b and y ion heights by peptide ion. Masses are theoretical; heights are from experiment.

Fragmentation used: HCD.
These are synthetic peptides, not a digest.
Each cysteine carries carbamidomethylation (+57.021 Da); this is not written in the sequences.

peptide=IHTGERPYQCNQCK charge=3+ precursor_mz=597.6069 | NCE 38
[
(251.150,1000) "b2"
(770.835,640) "y12++"
(307.143,490) "y2"
(720.311,260) "y11++"
(147.113,190) "y1"
(621.788,130) "b10++"
(549.245,90) "y4"
(709.276,80) "y5"
(1097.450,80) "y8"
(352.198,60) "b3"
(627.279,50) "y9++"
(839.365,50) "y13++"
(435.202,40) "y3"
(419.171,30) "y6++"
(678.809,30) "b11++"
(837.334,30) "y6"
(541.773,20) "b9++"
(691.801,20) "y10++"
(1000.398,20) "y7"
]

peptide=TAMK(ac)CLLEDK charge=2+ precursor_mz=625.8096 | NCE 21
[
(539.767,1000) "y8++"
(1078.527,370) "y8"
(777.381,320) "y6"
(947.487,280) "y7"
(173.092,240) "b2"
(391.182,190) "y3"
(474.238,180) "b4"
(262.140,150) "y2"
(575.286,120) "y9++"
(504.266,100) "y4"
(860.437,100) "b7"
(989.479,90) "b8"
(147.113,70) "y1"
(304.133,50) "b3"
(747.353,50) "b6"
(1104.506,50) "b9"
(634.269,30) "b5"
(1149.564,20) "y9"
]

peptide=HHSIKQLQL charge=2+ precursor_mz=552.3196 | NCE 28
[
(275.125,1000) "b2"
(483.790,930) "y8++"
(829.514,750) "y7"
(486.772,540) "b8++"
(844.479,410) "b7"
(260.160,300) "y2"
(966.573,300) "y8"
(731.395,190) "b6"
(422.743,130) "b7++"
(742.482,130) "y6"
(475.241,110) "b4"
(629.398,110) "y5"
(132.102,100) "y1"
(373.245,100) "y3"
(603.336,100) "b5"
]

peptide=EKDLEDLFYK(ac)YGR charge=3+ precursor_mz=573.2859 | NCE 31
[
(728.373,1000) "y5"
(565.309,570) "y4"
(395.204,470) "y3"
(875.441,320) "y6"
(730.325,210) "b6"
(364.690,150) "y5++"
(843.409,150) "b7"
(232.140,90) "y2"
(990.478,70) "b8"
(438.224,60) "y6++"
(486.256,60) "b4"
(175.119,40) "y1"
(615.298,40) "b5"
(373.172,30) "b3"
(1153.541,30) "b9"
(258.145,20) "b2"
(1103.552,20) "y8"
]

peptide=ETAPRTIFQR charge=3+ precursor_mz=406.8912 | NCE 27
[
(459.269,1000) "y7++"
(494.788,550) "y8++"
(450.246,450) "y3"
(410.743,140) "y6++"
(545.312,120) "y9++"
(303.178,110) "y2"
(175.119,60) "y1"
(225.627,50) "y3++"
(563.330,40) "y4"
(664.378,30) "y5"
]

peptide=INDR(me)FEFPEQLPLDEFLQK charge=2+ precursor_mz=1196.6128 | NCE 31
[
(1403.695,1000) "b11"
(989.530,800) "y8"
(936.457,480) "b7"
(664.366,350) "y5"
(388.255,310) "y3"
(789.389,300) "b6"
(275.171,280) "y2"
(1290.611,240) "b10"
(535.324,220) "y4"
(702.351,210) "b11++"
(779.393,110) "y6"
(645.809,100) "b10++"
(1728.859,100) "b14"
(1102.614,90) "y9"
(1025.536,80) "y16++"
(1162.553,80) "b9"
(1230.673,80) "y10"
(147.113,50) "y1"
]

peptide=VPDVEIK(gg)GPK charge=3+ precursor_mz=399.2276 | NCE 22
[
(548.803,1000) "y9++"
(301.187,220) "y3"
(543.325,150) "y4"
(540.266,110) "b5"
(785.452,70) "y6"
(500.277,60) "y8++"
(656.409,60) "y5"
(312.155,50) "b3"
(884.520,50) "y7"
(147.113,40) "y1"
(197.128,40) "b2"
(244.166,40) "y2"
(653.350,40) "b6"
(999.547,40) "y8"
(411.224,30) "b4"
(272.166,20) "y4++"
(328.708,20) "y5++"
(393.229,20) "y6++"
(448.248,20) "b7++"
]

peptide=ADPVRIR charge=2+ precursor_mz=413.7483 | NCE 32
[
(320.716,1000) "y5++"
(175.119,90) "y1"
(187.071,20) "b2"
(288.203,20) "y2"
(640.425,20) "y5"
]

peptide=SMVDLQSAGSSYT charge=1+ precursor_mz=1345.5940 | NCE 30
[
(433.175,1000) "b4"
(546.259,570) "b5"
(219.080,490) "b2"
(674.318,290) "b6"
(761.350,260) "b7"
(318.148,240) "b3"
(672.284,110) "y7"
(585.251,100) "y6"
(800.342,100) "y8"
(832.387,100) "b8"
(976.440,70) "b10"
]

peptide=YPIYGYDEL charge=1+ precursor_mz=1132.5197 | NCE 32
[
(261.123,1000) "b2"
(374.207,940) "b3"
(537.271,360) "b4"
(594.292,240) "b5"
(759.320,130) "y6"
(872.383,130) "b7"
(969.456,100) "y8"
(376.171,60) "y3"
(757.356,60) "b6"
(539.235,40) "y4"
(1001.425,30) "b8"
(596.256,10) "y5"
]

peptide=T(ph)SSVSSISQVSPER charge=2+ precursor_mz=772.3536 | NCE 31
[
(1089.553,1000) "y10"
(802.405,940) "y7"
(488.246,500) "y4"
(1002.521,400) "y9"
(1188.622,350) "y11"
(401.214,290) "y3"
(915.489,240) "y8"
(587.315,230) "y5"
(715.373,210) "y6"
(175.119,90) "y1"
(269.053,40) "b2"
(1275.654,40) "y12"
(356.085,20) "b3"
(681.847,20) "y13++"
(1362.686,20) "y13"
(455.154,10) "b4"
]